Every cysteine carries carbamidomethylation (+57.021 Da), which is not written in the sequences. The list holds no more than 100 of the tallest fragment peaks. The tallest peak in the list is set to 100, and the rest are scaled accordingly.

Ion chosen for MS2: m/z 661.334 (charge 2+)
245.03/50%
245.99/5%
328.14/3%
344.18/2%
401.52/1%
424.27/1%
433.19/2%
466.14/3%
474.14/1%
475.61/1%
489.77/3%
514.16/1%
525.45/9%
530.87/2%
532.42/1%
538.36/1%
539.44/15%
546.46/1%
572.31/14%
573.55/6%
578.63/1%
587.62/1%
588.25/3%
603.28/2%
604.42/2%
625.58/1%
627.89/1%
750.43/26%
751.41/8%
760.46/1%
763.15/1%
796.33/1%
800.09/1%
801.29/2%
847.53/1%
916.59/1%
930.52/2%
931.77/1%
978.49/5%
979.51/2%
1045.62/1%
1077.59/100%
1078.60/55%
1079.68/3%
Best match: FERLGFPMVPE
Conf.: almost certain
Elemental formula: C62H92N14O16S
Calculated mass: 1320.6536 Da
Cleavages seen: 3 of 10
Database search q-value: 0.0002
Source protein: Saccharopine dehydrogenase [NAD(+), L-lysine-forming] (lys3, Q09694)
Protein positions: 51-61
Organism: Schizosaccharomyces pombe
Observed mass: 1320.653 Da
Residues the ladder does not order: F1-F6, P7-M8, P10-E11
Explained peaks:
| m/z | ion |
|---|---|
| 1077.59 | b9 |
| 1078.60 | b9 13C |
| 245.03 | y2 |
| 750.43 | b6 |
| 539.44 | b9^2+ |
| 572.31 | y5 |
| 751.41 | b6 13C |
| 978.49 | b8 |
| 489.77 | b8^2+ |
| 979.51 | b8 13C |
| 344.18 | y3 |

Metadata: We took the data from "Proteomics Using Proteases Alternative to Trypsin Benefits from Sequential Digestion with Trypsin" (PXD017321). Sample source (organism): Schizosaccharomyces pombe OY26. Sample conditions: strain: oy26; material: whole cell lysate; extract: in-gel digest with GluC. Enzymatic digestion was performed using Glu-C. MS/MS on LTQ Orbitrap Elite, fragmentation by CID. Fragment tolerance: 0.5 m/z.